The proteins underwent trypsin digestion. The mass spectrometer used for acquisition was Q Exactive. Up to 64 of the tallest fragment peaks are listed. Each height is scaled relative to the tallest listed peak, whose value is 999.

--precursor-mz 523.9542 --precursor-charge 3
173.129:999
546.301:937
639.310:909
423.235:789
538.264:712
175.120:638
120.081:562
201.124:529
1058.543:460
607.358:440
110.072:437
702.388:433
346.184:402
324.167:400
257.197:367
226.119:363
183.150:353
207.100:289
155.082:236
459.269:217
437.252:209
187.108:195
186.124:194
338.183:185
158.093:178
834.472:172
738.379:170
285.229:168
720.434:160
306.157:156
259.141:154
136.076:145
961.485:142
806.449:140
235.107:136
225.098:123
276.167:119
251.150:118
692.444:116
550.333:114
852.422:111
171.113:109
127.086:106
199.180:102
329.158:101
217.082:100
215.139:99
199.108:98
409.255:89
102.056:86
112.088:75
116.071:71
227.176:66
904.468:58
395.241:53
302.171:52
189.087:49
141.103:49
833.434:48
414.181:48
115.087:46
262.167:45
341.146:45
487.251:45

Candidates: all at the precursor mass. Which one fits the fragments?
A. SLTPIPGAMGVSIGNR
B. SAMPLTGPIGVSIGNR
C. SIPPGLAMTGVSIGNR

Select A (SLTPIPGAMGVSIGNR). The matched b and y ions number 11 for A, 5 for B and 6 for C.

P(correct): 0.99
Marked peaks:
- immonium R-NH3, 112.088
- y1-NH3, 158.093
- a2, 173.129
- y1, 175.120
- b2, 201.124
- int(PGA), 226.119
- b3, 302.171
- y3-NH3, 329.158
- y3, 346.184
- int(PGAMG), 414.181
- y4, 459.269
- y5, 546.301
- y7, 702.388
- y8, 833.434
- y9, 904.468
- y10, 961.485
- y11, 1058.543